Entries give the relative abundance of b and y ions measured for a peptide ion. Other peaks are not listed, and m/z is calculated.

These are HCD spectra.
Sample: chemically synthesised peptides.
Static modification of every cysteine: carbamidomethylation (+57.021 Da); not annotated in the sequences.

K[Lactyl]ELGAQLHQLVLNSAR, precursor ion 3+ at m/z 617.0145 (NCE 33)
(760.439,100) <y14++>
(900.526,97) <y8>
(772.468,81) <y7>
(1037.585,77) <y9>
(330.166,72) <b2>
(703.897,64) <y13++>
(659.383,51) <y6>
(560.315,43) <y5>
(519.296,35) <y9++>
(175.119,31) <y1>
(824.960,29) <y15++>
(1150.669,27) <y10>
(443.250,22) <b3>
(447.231,19) <y4>
(246.156,14) <y2>
(675.386,13) <y12++>
(575.838,10) <y10++>
(333.188,9) <y3>
(539.288,7) <b9++>
(699.367,7) <b6>
(639.867,6) <y11++>
(475.259,6) <b8++>
(571.309,5) <b5>
(812.451,4) <b7>
(1278.728,4) <y11>
(1406.786,3) <y13>
(500.271,1) <b4>

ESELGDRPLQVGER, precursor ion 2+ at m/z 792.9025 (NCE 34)
(175.119,100) <y1>
(477.778,67) <y8++>
(798.447,43) <y7>
(728.381,40) <y13++>
(620.344,35) <y11++>
(1410.686,16) <b13>
(787.358,11) <b7>
(346.124,10) <b3>
(361.183,9) <y3>
(217.082,8) <b2>
(460.251,8) <y4>
(1125.553,7) <b10>
(997.495,5) <b9>
(1281.643,4) <b12>
(304.162,4) <y2>
(588.310,4) <y5>
(563.802,4) <y10++>
(1224.622,3) <b11>
(399.727,2) <y7++>

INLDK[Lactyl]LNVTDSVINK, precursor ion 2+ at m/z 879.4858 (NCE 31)
(228.134,100) <b2>
(261.156,42) <y2>
(989.526,41) <y9>
(1102.610,36) <y10>
(776.415,31) <y7>
(374.240,24) <y3>
(656.361,21) <b5>
(560.340,20) <y5>
(875.483,18) <y8>
(147.113,16) <y1>
(1417.753,15) <y12>
(341.218,13) <b3>
(456.245,13) <b4>
(473.308,12) <y4>
(675.367,10) <y6>
(1302.726,10) <y11>
(769.445,8) <b6>
(1530.837,5) <y13>
(982.557,4) <b8>
(883.488,3) <b7>
(651.867,2) <y11++>
(822.944,2) <y14++>
(765.922,1) <y13++>
(491.782,1) <b8++>
(1083.604,1) <b9>
(1644.880,1) <y14>
(1497.816,1) <b13>
(1198.631,1) <b10>
(1384.732,1) <b12>

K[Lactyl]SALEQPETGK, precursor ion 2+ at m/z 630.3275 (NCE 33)
(531.277,100) <y5>
(972.500,58) <y9>
(359.193,57) <b3>
(1059.532,48) <y10>
(147.113,47) <y1>
(901.463,41) <y8>
(788.378,35) <y7>
(288.155,29) <b2>
(305.182,29) <y3>
(659.336,13) <y6>
(204.134,12) <y2>
(301.163,9) <b5++>
(601.319,8) <b5>
(472.277,7) <b4>
(434.225,5) <y4>
(330.172,5) <y6++>

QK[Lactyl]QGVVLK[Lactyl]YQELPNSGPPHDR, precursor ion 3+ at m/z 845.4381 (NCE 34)
(976.460,100) <y9>
(1089.544,18) <y10>
(1218.586,17) <y11>
(175.119,15) <y1>
(678.332,13) <y6>
(488.733,13) <y9++>
(1509.708,12) <y13>
(879.407,12) <y8>
(621.310,11) <y5>
(329.182,11) <b2>
(825.483,11) <b7>
(1346.645,10) <y12>
(765.364,10) <y7>
(712.399,7) <b6>
(1025.599,7) <b8>
(613.330,6) <b5>
(440.207,5) <y8++>
(524.258,5) <y4>
(457.241,3) <b3>
(290.146,3) <y2>
(513.303,3) <b8++>
(1709.824,2) <y14>
(514.262,2) <b4>
(1822.908,2) <y15>
(1188.662,2) <b9>
(383.186,2) <y7++>
(339.670,1) <y6++>
(262.632,1) <y4++>

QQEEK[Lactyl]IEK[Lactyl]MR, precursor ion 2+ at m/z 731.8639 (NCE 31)
(635.318,100) <y4>
(748.402,86) <y5>
(1206.604,55) <y8>
(948.518,53) <y6>
(506.276,44) <y3>
(175.119,43) <y1>
(1077.561,31) <y7>
(306.159,26) <y2>
(257.124,24) <b2>
(386.167,6) <b3>
(474.763,5) <y6++>
(515.210,5) <b4>
(1334.662,2) <y9>
(358.167,2) <b5++>
(539.284,1) <y7++>
(603.805,1) <y8++>
(828.410,1) <b6>
(667.835,1) <y9++>

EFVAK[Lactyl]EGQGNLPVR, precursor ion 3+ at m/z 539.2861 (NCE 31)
(175.119,100) <y1>
(371.240,65) <y3>
(655.389,35) <y6>
(277.118,19) <b2>
(186.124,18) <y3++>
(484.324,16) <y4>
(376.187,13) <b3>
(274.187,10) <y2>
(840.469,10) <y8>
(485.259,9) <y9++>
(598.367,8) <y5>
(783.447,8) <y7>
(776.383,7) <b6>
(647.340,3) <b5>
(969.511,3) <y9>
(388.695,3) <b6++>
(1018.484,1) <b9>
(1132.527,1) <b10>

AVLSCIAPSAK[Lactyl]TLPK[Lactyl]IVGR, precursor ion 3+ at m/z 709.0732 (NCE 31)
(741.462,100) <y6>
(371.229,41) <b4>
(371.235,41) <y6++>
(955.594,28) <y8>
(854.546,26) <y7>
(171.113,25) <b2>
(175.119,21) <y1>
(585.813,18) <b11++>
(531.260,13) <b5>
(232.140,12) <y2>
(705.919,9) <y12++>
(331.209,7) <y3>
(812.433,7) <b8>
(284.197,5) <b3>
(1155.710,5) <y9>
(1410.832,3) <y12>
(427.777,3) <y7++>
(1226.747,1) <y10>
(1313.779,1) <y11>
(444.293,1) <y4>
(578.358,1) <y9++>
(636.337,1) <b12++>

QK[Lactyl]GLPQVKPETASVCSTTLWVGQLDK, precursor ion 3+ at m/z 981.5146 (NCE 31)
(560.304,100) <y5>
(845.452,66) <y7>
(499.287,65) <b4>
(659.372,58) <y6>
(386.203,55) <b3>
(329.182,51) <b2>
(958.536,41) <y8>
(1247.663,40) <y11>
(262.140,38) <y2>
(375.224,34) <y3>
(1160.631,31) <y10>
(147.113,23) <y1>
(753.885,20) <y13++>
(596.340,18) <b5>
(1059.583,14) <y9>
(530.295,10) <y9++>
(503.282,10) <y4>
(724.399,9) <b6>
(823.467,7) <b7>
(675.375,6) <b12++>
(1307.681,5) <y24++>
(951.562,4) <b8>
(1220.631,4) <b22++>
(423.229,4) <y7++>
(1279.170,4) <y23++>
(996.491,2) <y18++>
(832.919,2) <y15++>
(1349.742,2) <b12>
(1535.843,1) <b14>
(1049.546,1) <b19++>